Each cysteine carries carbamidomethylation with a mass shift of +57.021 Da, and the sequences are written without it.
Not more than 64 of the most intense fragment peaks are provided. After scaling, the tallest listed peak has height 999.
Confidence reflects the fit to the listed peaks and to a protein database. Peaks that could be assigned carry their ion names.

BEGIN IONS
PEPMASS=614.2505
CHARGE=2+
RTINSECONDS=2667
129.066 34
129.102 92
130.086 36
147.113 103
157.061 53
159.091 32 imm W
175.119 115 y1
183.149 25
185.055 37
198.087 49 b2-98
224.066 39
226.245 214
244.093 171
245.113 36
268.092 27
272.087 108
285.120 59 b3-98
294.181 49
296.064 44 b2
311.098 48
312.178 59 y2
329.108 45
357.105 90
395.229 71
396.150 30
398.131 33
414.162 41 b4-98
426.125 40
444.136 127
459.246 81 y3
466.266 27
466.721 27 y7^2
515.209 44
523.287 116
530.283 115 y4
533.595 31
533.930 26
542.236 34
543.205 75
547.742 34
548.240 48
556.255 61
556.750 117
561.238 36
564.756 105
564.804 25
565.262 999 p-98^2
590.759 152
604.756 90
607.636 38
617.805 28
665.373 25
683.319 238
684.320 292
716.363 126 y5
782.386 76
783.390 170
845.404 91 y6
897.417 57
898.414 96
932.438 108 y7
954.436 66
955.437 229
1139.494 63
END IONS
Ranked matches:
1) S(+79.97)QSEWAFHR	0.99
PTMs: phosphorylation on S1
Chemical formula: C51H71N16O18P
Theoretical neutral mass: 1226.4870 Da
Share of listed intensity explained: 33%
Cleavages seen: 7 of 8
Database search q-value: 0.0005

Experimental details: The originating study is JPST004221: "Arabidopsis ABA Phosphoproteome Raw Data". This one is from Arabidopsis thaliana. Sample details: strain: Col-0; genotype: wild type; material: root; treatment: abscisic acid (ABA); dose: 50 µM; time: 0 min; extract: phosphopeptide enrichment (HAMMOC). The digesting enzyme was trypsin. Mass spectrometer: Q Exactive. Fragmentation method: HCD.